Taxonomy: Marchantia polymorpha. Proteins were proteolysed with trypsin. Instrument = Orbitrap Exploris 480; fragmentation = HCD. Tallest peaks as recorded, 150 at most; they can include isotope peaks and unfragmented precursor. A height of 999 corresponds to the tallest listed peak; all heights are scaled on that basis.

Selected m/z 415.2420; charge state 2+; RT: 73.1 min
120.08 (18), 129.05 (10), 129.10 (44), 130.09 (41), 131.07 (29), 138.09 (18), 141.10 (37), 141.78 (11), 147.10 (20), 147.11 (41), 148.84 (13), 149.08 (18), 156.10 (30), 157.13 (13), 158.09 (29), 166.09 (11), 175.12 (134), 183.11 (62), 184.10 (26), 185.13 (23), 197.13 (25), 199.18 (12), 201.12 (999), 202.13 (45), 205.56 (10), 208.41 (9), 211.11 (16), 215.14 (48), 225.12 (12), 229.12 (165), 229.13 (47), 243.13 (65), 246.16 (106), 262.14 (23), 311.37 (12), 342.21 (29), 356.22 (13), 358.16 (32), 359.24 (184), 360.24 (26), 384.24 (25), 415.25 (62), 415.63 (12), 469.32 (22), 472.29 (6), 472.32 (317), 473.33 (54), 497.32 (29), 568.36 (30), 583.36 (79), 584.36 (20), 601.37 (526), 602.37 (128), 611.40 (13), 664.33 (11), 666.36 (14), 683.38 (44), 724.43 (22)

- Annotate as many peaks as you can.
  175.12 y1; 246.16 y2; 359.24 y3; 472.32 y4; 601.37 y5; 229.12 b2; 358.16 b3; 158.09 y1-NH3; 229.13 y2-NH3; 342.21 y3-NH3; 583.36 y5-H2O; 211.11 b2-H2O; 201.12 a2; 157.13 int. LA-CO; 185.13 int. LA; 215.14 int. LE-CO; 225.12 int. LE-H2O; 243.13 int. LE; 356.22 int. LEI; 202.13 a2 M+1; 360.24 y3 M+1; 473.33 y4 M+1; 584.36 y5-H2O M+1; 602.37 y5 M+1

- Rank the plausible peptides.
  {"DLEILAR": "good"}

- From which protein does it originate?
  Zinc-ribbon domain-containing protein (Mp_1g20340, A0AAF6AS88), residues 1145 to 1151; the same sequence is also encoded elsewhere (other genes: 1).

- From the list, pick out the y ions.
  y1, y2, y3, y4 and y5.